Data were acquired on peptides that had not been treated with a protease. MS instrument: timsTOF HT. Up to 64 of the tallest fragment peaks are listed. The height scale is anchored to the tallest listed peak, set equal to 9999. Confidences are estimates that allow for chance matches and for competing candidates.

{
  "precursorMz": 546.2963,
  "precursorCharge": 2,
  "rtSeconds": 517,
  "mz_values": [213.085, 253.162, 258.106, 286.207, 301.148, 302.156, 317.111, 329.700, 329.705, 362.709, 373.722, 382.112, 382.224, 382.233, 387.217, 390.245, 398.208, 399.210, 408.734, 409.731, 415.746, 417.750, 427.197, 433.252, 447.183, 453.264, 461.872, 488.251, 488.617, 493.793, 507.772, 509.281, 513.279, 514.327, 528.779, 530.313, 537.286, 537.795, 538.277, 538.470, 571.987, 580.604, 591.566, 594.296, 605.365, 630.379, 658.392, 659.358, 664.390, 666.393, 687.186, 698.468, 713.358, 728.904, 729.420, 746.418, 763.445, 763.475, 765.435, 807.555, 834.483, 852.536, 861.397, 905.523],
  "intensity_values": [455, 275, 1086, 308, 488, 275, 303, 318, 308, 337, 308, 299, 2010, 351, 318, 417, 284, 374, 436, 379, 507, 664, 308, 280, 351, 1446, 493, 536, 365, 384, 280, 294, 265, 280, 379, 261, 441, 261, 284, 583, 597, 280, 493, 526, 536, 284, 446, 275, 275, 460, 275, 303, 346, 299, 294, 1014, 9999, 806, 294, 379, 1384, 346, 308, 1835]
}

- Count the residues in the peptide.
  Number of residues: 10.

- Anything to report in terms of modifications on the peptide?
  No reportable modification.

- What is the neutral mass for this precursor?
  The m/z less the proton mass (1.00728), all multiplied by 2, is 1090.578 Da.

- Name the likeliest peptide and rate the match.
  GEAAPYLRKS
How sure: 0.99
Runners-up: none found

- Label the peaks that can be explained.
  y(3) +RKS = 390.245 | y(5) +YL = 666.393 | y(6) +P = 763.445 | y(6) 2+ = 382.224 | y(7) +A = 834.483 | y(7) 2+ = 417.750 | y(8) +A = 905.523 | y(8) 2+ = 453.264 | b(3) +GEA = 258.106 | y(6)-NH3 = 746.418 | y(7)-H2O 2+ = 408.734 | y(9)-NH3 2+ = 509.281 | parent-H2O 2+ = 537.286

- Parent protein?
  Myosin-2 (Myh2, G3UW82), residues 11 to 20; it is shared, with other genes numbering 3.

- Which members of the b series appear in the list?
  b3.